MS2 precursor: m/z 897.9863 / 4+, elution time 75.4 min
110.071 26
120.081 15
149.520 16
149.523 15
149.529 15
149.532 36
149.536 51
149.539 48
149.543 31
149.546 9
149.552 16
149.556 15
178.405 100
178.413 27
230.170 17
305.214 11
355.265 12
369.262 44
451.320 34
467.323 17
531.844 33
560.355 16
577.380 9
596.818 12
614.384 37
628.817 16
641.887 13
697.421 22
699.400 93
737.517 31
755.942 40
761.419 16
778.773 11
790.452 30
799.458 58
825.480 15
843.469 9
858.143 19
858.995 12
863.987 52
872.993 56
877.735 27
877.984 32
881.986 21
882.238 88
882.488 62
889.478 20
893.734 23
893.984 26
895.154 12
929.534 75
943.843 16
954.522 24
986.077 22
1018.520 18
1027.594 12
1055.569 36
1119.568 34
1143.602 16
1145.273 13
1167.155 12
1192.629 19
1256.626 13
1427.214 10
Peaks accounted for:
451.320,y1
614.384,y2
761.419,y3
889.478,y4
1018.520,y5
1119.568,y6
1256.626,y7
628.817,y7++
737.517,b1
369.262,b1++
467.323,b3++
531.844,b4++
560.355,b5++
641.887,b6++
699.400,b7++
755.942,b8++
799.458,b9++
872.993,b10++
929.534,b11++
986.077,b12++
1167.155,b15++
697.421,y3-CH4SO
825.480,y4-CH4SO
954.522,y5-CH4SO
1055.569,y6-CH4SO
1192.629,y7-CH4SO
596.818,y7-CH4SO++
790.452,b9-H2O++
863.987,b10-H2O++
1027.594,b13-H2O++
881.986,precursor-CH4SO++++
893.734,precursor-NH3++++
110.071,Imm-H
120.081,Imm-F
305.214,whole tag
893.984,precursor-NH3++++ 13C
Hits:
1. [TMTpro]-K[TMTpro]PVEGYDISFLITNFHTEQM[Oxidation]YK[TMTpro], 99%
Calculated monoisotopic mass: 3587.9156 Da; Intensity explained: 58%; Backbone bonds with an ion: 18 of 21; Protein match: Actin-related protein 2/3 complex subunit 4 (ARPC4, P59998); Protein positions: 107-128; Taxon: Homo sapiens; Precursor neutral mass: 3587.916 Da

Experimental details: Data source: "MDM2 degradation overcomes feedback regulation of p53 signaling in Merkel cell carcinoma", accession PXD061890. The origin of the sample is Homo sapiens. The peptides come from proteins digested with trypsin. MS instrument: Orbitrap Fusion Lumos | fragmentation: HCD.